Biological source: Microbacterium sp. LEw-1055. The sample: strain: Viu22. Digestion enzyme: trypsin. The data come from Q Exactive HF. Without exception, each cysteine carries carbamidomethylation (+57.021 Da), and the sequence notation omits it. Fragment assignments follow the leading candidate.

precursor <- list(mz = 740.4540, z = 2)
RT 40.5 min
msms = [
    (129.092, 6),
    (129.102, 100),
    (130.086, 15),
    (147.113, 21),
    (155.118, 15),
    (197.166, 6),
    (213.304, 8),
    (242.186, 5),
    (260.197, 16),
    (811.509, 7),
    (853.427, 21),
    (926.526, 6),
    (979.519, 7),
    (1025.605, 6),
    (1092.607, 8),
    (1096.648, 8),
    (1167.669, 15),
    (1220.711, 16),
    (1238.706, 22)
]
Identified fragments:
y(1) +K 147.113
y(2) +I 260.197
y(7) 811.509
y(8) +D 926.526
y(9) +V 1025.605
y(10) +A 1096.648
y(11) +A 1167.669
y(12) +A 1238.706
b(2) +KL 242.186
b(12) 1220.711
y(1)-H2O 129.102
y(1)-NH3 130.086
Peptide matches:
1. KLAAAVDRPNALIK - 99%
Molecular formula: C66H118N20O18; Monoisotopic mass: 1478.8933 Da; Precursor error: +0.1 ppm; Share of listed intensity explained: 77%; Bonds covered: 8 of 13; Precursor neutral mass: 1478.893 Da; Order not shown by the fragments: K1-L2, R8-L12